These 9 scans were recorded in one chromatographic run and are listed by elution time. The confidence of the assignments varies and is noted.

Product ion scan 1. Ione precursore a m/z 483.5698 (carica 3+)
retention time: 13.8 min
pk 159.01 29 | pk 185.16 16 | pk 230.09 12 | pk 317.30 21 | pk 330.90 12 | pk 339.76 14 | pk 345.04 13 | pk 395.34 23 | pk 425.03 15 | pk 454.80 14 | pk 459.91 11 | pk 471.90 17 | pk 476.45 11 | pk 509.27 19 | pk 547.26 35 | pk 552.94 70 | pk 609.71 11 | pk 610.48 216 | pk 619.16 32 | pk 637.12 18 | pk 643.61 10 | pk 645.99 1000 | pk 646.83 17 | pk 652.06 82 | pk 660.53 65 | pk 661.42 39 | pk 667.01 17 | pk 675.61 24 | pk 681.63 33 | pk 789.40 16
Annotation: 159.01 (b2), 395.34 (y7^2+), 552.94 (y10^2+), 610.48 (y11^2+), 645.99 (y12^2+), 652.06 (b13^2+), 681.63 (y13^2+)
Interpretation: SAADSVETARENAK
Conf.: confident
Alternative assignments: none close
Measured neutral mass: 1447.688 Da
Specificity: one end was not made by the enzyme
Order not fixed by the main ion series: S5-E7, T8-A13

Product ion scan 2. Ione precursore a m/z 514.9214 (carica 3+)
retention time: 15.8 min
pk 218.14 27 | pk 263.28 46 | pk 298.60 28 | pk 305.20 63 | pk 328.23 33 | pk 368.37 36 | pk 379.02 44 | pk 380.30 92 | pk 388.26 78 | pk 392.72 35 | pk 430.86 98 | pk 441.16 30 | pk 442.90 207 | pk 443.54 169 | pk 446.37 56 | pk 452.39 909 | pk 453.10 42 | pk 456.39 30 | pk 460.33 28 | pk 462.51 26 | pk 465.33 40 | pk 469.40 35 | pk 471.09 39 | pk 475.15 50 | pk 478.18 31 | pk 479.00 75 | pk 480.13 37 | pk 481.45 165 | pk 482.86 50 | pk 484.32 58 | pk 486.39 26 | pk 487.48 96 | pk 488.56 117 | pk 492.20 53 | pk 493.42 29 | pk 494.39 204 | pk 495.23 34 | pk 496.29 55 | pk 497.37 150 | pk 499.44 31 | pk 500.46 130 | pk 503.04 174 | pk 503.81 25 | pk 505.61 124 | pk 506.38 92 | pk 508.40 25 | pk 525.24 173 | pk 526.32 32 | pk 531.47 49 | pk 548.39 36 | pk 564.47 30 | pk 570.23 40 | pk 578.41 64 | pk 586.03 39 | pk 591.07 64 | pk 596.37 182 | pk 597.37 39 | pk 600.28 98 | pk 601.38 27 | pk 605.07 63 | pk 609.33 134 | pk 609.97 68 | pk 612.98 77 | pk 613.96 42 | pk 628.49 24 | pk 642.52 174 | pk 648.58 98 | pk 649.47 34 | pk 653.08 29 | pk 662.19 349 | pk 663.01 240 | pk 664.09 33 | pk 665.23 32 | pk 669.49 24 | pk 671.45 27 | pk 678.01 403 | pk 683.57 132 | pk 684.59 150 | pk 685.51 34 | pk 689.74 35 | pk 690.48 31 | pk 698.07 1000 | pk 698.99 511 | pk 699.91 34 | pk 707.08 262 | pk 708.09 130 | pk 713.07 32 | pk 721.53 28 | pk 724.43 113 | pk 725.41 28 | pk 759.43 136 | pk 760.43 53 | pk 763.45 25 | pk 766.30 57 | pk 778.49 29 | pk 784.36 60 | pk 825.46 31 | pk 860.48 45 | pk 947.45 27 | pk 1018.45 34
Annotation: 380.30 (y7^2+), 388.26 (y4), 430.86 (y8^2+), 441.16 (b4), 452.39 (y12^3+), 481.45 (y13^3+), 487.48 (y9^2+), 525.24 (y5), 526.32 (y5 isotope), 570.23 (b5), 596.37 (y6), 597.37 (y6 isotope), 600.28 (y11-18^2+), 609.33 (y11^2+), 642.52 (b12^2+), 678.01 (y12^2+), 759.43 (y7), 760.43 (y7 isotope), 784.36 (b7), 860.48 (y8), 947.45 (b8), 1018.45 (b9)
Interpretation: TSHDEITYAHGALK
Conf.: confident
Alternative assignments: none close
Measured neutral mass: 1541.742 Da
Specificity: one end was not made by the enzyme
Order not fixed by the main ion series: G11-A12, L13-K14

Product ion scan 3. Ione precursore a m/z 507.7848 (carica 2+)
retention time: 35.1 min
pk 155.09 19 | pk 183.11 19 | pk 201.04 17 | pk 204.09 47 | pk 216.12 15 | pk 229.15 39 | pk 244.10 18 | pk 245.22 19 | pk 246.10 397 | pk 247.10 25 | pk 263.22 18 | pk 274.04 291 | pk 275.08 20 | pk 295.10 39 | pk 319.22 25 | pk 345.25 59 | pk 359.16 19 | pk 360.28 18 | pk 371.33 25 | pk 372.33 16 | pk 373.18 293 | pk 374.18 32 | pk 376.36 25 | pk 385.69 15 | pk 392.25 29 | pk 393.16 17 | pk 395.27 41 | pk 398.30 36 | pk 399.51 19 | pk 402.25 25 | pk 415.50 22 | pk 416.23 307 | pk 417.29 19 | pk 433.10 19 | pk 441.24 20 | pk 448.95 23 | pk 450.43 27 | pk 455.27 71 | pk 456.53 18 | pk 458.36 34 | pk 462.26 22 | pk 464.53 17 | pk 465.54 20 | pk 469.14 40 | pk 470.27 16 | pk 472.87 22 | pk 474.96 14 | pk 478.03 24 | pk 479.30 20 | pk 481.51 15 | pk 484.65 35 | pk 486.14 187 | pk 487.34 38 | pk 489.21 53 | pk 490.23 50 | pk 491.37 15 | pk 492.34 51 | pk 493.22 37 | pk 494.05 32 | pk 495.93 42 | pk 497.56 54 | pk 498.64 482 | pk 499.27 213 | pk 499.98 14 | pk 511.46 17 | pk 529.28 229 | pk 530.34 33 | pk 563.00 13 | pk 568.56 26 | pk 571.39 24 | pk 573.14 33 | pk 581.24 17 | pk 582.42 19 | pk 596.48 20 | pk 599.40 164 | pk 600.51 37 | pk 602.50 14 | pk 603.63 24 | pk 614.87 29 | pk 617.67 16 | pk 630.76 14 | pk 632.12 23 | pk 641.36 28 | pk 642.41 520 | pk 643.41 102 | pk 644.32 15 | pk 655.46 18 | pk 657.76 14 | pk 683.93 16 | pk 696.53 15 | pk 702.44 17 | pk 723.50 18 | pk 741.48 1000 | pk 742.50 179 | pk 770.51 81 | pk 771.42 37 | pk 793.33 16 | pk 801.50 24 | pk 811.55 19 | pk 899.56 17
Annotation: 204.09 (y2), 246.10 (a2), 274.04 (b2), 319.22 (y3), 345.25 (a3), 373.18 (b3), 374.18 (b3 isotope), 416.23 (y4), 417.29 (y4 isotope), 486.14 (b4), 498.64 (precursor-18^2+), 529.28 (y5), 530.34 (y5 isotope), 571.39 (a5), 599.40 (b5), 600.51 (b5 isotope), 642.41 (y6), 643.41 (y6 isotope), 741.48 (y7), 742.50 (y7 isotope)
Interpretation: C[Carbamidomethyl]IVIIPN[Deamidated]GK
Conf.: confident
Alternative assignments: none close
Measured neutral mass: 1013.555 Da
Order not fixed by the main ion series: C1-I2, G8-K9

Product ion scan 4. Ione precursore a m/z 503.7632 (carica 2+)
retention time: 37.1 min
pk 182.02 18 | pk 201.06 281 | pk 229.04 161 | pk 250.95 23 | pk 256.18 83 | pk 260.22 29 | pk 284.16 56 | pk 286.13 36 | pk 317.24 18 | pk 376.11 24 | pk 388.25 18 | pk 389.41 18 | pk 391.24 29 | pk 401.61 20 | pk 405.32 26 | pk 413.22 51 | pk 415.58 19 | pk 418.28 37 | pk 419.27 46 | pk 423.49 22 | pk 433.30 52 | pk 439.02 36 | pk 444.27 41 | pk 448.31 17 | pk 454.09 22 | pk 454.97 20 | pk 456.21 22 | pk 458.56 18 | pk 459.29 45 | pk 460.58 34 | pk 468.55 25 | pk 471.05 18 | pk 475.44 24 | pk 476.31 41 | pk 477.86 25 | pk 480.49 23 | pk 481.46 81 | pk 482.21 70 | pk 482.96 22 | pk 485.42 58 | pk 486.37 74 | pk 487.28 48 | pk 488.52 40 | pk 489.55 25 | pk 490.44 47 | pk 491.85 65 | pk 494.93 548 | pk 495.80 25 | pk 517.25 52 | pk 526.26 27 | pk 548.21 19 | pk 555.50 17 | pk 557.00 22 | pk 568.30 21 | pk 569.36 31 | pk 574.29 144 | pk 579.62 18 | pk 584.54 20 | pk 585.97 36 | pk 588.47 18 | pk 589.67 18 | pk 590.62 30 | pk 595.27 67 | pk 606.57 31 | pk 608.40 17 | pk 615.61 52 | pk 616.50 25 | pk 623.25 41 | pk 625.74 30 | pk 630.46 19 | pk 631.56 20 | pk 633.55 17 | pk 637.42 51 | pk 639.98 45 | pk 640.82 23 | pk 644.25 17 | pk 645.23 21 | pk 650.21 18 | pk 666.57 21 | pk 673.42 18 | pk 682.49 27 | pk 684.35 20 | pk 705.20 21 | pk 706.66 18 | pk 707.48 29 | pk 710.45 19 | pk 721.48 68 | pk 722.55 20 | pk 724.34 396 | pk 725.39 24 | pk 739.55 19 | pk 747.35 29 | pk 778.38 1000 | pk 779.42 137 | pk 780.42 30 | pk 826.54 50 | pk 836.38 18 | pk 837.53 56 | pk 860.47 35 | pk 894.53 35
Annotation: 201.06 (a2), 229.04 (b2), 260.22 (y2), 286.13 (b3), 433.30 (b4), 459.29 (y4), 494.93 (precursor-18^2+), 574.29 (y5), 747.35 (b7), 778.38 (y7), 779.42 (y7 isotope), 860.47 (b8)
Interpretation: DIGFDAQLK
Conf.: confident
Alternative assignments: none close
Measured neutral mass: 1005.512 Da
Specificity: one end was not made by the enzyme
Order not fixed by the main ion series: D1-I2, A6-Q7

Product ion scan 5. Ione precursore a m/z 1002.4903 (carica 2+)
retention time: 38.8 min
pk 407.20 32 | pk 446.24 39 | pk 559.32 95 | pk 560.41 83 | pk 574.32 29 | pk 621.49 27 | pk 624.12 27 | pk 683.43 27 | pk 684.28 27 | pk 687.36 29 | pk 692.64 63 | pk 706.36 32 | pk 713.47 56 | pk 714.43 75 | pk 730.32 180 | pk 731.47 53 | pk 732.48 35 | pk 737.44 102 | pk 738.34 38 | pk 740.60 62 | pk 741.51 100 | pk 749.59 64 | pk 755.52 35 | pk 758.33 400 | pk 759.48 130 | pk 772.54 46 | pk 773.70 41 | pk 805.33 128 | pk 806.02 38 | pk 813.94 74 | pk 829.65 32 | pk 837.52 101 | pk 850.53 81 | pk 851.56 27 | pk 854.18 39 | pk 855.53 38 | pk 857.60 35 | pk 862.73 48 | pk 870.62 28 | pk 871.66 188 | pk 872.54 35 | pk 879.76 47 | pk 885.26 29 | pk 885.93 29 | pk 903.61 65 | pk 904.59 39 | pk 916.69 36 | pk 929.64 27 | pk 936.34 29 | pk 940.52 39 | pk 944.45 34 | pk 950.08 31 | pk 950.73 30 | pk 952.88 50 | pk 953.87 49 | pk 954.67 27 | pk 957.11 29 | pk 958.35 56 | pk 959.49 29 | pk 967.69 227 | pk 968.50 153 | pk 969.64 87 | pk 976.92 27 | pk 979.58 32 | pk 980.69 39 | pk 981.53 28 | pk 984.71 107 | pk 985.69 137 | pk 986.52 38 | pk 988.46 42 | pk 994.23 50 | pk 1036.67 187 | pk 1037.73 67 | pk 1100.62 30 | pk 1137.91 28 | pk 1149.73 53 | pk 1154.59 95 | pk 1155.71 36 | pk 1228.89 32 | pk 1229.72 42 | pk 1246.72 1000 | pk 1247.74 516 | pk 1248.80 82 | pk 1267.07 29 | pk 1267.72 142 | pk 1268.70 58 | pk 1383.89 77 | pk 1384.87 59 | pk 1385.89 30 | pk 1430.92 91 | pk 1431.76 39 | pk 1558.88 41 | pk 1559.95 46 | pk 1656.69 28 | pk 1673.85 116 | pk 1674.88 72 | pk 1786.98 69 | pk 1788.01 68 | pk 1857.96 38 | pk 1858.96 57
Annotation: 446.24 (y4), 574.32 (y5), 730.32 (a6), 737.44 (y6), 738.34 (y6 isotope), 758.33 (b6), 759.48 (b6 isotope), 813.94 (y14^2+), 837.52 (b7-18 or b14^2+), 850.53 (y7), 851.56 (y7 isotope), 855.53 (b7), 871.66 (y15^2+), 940.52 (a8), 979.58 (y8), 1036.67 (y9), 1037.73 (y9 isotope), 1149.73 (y10), 1154.59 (b10), 1155.71 (b10 isotope), 1229.72 (y11-17), 1246.72 (y11), 1247.74 (y11 isotope), 1267.72 (b11), 1268.70 (b11 isotope), 1383.89 (y12), 1384.87 (y12 isotope), 1430.92 (b12), 1431.76 (b12 isotope), 1558.88 (b13), 1559.95 (b13 isotope), 1656.69 (b14-17), 1673.85 (b14), 1674.88 (b14 isotope), 1786.98 (b15), 1788.01 (b15 isotope), 1857.96 (b16)
Interpretation: VYDENHPIGEIYQDIAK
Conf.: confident
Alternative assignments: none close
Measured neutral mass: 2002.966 Da
Specificity: one end was not made by the enzyme
Order not fixed by the main ion series: V1-Y2, E4-N5

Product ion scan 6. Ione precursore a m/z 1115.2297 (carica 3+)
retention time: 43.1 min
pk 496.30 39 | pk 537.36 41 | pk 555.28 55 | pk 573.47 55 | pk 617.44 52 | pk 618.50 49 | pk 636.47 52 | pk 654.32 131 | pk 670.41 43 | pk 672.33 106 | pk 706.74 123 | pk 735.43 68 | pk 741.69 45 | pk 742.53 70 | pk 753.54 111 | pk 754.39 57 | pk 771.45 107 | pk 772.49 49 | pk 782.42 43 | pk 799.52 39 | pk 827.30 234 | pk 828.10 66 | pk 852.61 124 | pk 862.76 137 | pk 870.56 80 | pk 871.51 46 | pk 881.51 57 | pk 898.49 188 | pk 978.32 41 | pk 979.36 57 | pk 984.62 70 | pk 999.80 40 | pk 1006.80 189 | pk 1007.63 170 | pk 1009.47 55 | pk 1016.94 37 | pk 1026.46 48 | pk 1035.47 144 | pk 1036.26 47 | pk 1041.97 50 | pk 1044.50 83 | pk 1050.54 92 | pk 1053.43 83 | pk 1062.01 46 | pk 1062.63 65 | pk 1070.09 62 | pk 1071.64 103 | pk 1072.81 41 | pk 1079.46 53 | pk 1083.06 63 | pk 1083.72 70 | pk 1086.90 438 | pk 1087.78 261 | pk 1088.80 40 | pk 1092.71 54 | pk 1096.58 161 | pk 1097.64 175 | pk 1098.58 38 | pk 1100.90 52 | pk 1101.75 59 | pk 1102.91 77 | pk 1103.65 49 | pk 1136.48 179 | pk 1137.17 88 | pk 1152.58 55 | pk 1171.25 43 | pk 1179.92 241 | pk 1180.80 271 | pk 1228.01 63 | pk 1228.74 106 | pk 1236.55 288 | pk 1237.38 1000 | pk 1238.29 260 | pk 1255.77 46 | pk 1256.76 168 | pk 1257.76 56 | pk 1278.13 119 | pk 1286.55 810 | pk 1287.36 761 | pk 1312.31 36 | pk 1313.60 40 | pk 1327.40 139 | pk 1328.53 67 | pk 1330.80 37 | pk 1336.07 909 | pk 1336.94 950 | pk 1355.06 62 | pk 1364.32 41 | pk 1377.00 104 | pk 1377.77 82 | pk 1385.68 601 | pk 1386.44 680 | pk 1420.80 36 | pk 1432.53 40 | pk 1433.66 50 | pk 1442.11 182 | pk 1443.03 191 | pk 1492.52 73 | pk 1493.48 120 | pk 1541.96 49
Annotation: 555.28 (b6-18), 573.47 (b6), 617.44 (y5), 654.32 (b7-18), 672.33 (b7), 753.54 (b8-18), 754.39 (b8-18 isotope), 771.45 (b8), 772.49 (b8 isotope), 827.30 (y16^2+), 870.56 (b9), 871.51 (b9 isotope), 898.49 (y18^2+ or y8-18), 984.62 (b10), 1044.50 (b21^2+), 1053.43 (b11-18), 1071.64 (b11), 1072.81 (b11 isotope), 1086.90 (y21^2+), 1092.71 (b22^2+), 1136.48 (y22^2+), 1152.58 (b12-18), 1179.92 (y23^2+), 1237.38 (y24^2+), 1256.76 (y12), 1257.76 (y12 isotope), 1286.55 (y25^2+), 1327.40 (y26-18^2+), 1330.80 (b13), 1336.07 (y26^2+), 1385.68 (y27^2+), 1442.11 (y28^2+)
Interpretation: AEGTTLVVVNSVC[Carbamidomethyl]GC[Carbamidomethyl]AAGLARPAATQ[Deamidated]AVLQNDK via the M+1 peak
Conf.: probable
Alternative assignments: none close
Measured neutral mass: 3342.667 Da (M+1 peak)
Order not fixed by the main ion series: A1-T5, G14-A17, G18-R21, A23-V28, L29-K33

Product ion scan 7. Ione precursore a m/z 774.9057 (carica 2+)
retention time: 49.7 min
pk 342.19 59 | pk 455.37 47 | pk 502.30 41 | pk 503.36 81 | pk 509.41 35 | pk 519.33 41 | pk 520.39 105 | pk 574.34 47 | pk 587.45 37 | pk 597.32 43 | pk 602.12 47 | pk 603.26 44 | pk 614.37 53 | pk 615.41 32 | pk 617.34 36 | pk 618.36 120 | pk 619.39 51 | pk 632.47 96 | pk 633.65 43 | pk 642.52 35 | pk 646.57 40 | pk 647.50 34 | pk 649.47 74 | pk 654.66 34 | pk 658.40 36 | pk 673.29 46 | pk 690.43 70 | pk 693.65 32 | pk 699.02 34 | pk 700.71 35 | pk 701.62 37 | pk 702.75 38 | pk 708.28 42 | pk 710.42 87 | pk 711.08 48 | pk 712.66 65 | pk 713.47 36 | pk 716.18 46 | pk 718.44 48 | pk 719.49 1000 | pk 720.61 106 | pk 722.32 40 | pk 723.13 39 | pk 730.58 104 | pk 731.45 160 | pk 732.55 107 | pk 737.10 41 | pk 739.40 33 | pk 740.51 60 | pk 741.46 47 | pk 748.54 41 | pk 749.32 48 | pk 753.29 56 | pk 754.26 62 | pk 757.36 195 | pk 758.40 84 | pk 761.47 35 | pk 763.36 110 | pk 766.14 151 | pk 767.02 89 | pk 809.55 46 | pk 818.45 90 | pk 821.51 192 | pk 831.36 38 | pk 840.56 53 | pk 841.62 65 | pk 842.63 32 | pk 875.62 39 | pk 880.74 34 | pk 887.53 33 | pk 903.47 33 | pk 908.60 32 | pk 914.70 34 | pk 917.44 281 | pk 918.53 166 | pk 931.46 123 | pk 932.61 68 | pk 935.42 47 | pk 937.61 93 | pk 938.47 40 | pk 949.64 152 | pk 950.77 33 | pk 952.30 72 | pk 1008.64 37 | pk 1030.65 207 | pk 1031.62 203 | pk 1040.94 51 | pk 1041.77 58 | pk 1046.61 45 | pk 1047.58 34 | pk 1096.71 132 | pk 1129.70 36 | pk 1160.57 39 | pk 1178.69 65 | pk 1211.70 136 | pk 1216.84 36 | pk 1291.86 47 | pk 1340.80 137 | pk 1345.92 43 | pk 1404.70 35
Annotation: 502.30 (b5-17), 503.36 (y4), 519.33 (b5), 614.37 (b6-18), 618.36 (y5), 619.39 (y5 isotope), 632.47 (b6), 633.65 (b6 isotope), 731.45 (y6), 766.14 (precursor-18^2+), 818.45 (b7), 917.44 (y7), 918.53 (y7 isotope), 931.46 (b8), 932.61 (b8 isotope), 1030.65 (y8), 1046.61 (b9), 1047.58 (b9 isotope), 1129.70 (y9)
Interpretation: GFSQVLWLDGIE[Carbamidomethyl]K
Conf.: likely
Alternative assignments: GFSQVLWLDGIEK[Carbamidomethyl] [unlikely]
Measured neutral mass: 1547.797 Da

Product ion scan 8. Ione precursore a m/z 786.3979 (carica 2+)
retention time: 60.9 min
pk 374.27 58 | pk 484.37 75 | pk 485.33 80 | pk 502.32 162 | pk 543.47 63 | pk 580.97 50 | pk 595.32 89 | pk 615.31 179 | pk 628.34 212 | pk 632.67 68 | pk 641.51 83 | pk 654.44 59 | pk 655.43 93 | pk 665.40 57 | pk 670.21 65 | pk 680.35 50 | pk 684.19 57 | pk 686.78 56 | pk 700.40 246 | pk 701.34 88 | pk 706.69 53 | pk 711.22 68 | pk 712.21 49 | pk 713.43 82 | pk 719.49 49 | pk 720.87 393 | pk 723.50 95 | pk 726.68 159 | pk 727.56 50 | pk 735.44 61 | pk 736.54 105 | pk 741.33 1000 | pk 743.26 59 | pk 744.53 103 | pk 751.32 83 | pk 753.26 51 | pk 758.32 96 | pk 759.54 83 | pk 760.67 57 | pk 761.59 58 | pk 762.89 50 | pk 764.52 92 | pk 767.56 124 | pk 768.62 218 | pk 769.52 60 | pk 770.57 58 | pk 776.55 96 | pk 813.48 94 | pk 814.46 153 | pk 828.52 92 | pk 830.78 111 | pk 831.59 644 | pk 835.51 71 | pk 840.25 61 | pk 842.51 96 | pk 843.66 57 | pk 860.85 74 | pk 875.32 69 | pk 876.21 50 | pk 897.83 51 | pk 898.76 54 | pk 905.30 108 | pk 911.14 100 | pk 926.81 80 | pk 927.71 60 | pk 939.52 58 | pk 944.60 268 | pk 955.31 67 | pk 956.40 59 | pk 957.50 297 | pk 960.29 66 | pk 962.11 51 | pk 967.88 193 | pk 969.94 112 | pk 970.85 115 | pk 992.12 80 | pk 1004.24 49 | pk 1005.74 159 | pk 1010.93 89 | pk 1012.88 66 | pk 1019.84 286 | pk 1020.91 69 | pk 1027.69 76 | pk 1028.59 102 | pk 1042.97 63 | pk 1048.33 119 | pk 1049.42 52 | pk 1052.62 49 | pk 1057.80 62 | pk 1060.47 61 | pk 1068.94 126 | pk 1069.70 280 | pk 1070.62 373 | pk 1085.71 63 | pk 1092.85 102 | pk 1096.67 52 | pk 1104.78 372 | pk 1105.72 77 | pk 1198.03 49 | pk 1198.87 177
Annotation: 374.27 (y3), 484.37 (y4-18), 485.33 (y4-17), 502.32 (y4), 615.31 (y5), 628.34 (b6), 723.50 (b7-18), 741.33 (b7), 744.53 (y6), 813.48 (y7-18), 814.46 (y7-17), 828.52 (b8), 831.59 (y7), 939.52 (b9-18), 944.60 (y8), 957.50 (b9), 1052.62 (b10-18), 1070.62 (b10)
Interpretation: EGAEQIISEIQNQL
Conf.: confident
Alternative assignments: none close
Measured neutral mass: 1570.781 Da
Specificity: one end was not made by the enzyme
Order not fixed by the main ion series: E1-I6, N12-L14

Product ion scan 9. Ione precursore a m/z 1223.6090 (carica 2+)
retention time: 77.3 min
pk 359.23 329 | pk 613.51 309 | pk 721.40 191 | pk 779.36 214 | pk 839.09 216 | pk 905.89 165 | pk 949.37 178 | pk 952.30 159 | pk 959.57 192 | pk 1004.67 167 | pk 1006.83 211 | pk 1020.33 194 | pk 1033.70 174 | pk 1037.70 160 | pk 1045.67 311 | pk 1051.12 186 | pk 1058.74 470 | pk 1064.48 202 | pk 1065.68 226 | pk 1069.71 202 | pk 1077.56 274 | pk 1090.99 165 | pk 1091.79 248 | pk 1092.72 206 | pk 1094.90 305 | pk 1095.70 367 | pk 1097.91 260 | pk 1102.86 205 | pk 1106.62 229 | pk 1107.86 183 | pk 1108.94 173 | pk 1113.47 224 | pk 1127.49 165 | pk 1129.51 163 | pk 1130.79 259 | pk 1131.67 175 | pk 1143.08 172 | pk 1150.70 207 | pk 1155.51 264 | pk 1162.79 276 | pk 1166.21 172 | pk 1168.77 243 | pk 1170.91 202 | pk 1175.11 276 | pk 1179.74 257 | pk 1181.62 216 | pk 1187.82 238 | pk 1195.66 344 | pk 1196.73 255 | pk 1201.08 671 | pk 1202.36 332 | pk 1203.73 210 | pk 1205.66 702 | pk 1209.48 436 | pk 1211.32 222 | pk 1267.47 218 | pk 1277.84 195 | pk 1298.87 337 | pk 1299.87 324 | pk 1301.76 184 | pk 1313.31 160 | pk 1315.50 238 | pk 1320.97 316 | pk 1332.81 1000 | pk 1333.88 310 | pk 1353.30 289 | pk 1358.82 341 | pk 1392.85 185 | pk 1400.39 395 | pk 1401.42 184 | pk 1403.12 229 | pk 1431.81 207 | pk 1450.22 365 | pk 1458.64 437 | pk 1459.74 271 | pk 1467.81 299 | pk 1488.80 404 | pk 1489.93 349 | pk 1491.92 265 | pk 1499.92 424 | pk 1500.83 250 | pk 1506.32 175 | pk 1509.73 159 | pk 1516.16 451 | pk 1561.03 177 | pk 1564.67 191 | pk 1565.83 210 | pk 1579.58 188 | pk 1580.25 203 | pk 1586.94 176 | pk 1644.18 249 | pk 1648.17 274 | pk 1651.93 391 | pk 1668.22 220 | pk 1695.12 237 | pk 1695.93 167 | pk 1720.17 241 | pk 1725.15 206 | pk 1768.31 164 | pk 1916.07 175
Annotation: 359.23 (y3), 1091.79 (y9), 1092.72 (y9 isotope), 1113.47 (b10), 1332.81 (y11), 1333.88 (y11 isotope), 1431.81 (y12), 1467.81 (b13), 1488.80 (y13), 1489.93 (y13 isotope), 1651.93 (y14)
Interpretation: LTYEGETYGVIQIEDLYVPDK via the M+1 peak
Conf.: possible
Alternative assignments: none close
Measured neutral mass: 2445.203 Da (M+1 peak)

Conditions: Organism(s): Bacillus subtilis subsp. subtilis str. 168. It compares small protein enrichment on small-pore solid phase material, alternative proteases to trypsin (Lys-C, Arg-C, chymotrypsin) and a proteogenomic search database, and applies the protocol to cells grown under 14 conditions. The sample: strain: 168 trp+; material: cells (intracellular proteins); extract: Lys-C digest; method: LTQ Orbitrap Elite, CID. Digest: trypsin. Frag. method: CID. Expect fragment mass errors of up to 0.5 m/z.